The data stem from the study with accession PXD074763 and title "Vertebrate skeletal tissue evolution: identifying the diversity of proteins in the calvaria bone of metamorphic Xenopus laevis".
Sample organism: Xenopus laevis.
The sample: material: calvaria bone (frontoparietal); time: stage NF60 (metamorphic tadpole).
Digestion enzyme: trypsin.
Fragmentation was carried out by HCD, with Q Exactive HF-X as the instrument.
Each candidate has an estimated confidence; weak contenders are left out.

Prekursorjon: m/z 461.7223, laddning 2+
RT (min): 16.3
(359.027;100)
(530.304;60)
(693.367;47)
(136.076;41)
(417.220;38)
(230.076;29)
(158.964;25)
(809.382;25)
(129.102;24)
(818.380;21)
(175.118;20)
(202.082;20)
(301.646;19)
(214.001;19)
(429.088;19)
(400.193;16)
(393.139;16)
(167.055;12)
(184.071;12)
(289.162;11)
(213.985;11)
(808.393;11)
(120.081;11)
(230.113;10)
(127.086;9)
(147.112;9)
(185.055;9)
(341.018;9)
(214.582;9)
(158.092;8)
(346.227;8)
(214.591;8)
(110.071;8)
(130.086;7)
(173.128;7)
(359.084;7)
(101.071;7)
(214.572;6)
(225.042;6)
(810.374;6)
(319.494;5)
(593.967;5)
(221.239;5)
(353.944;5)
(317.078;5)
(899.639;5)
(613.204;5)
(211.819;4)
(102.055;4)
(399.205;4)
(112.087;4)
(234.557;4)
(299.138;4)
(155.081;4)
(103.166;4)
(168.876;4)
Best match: NDYIQNR, low; NDYLQNR, low
Leucine and isoleucine cannot be told apart here.
Observed mass: 921.430 Da
Peak identities (top candidate): y4 = 530.304, y5 = 693.367, immonium Y = 136.076, y3 = 417.220, b2 = 230.076, y1 = 175.118, a2 = 202.082, y3-NH3 = 400.193, b3 = 393.139, y2 = 289.162, y6 = 808.393, y1-NH3 = 158.092, immonium Q = 101.071, immonium R-NH3 = 112.087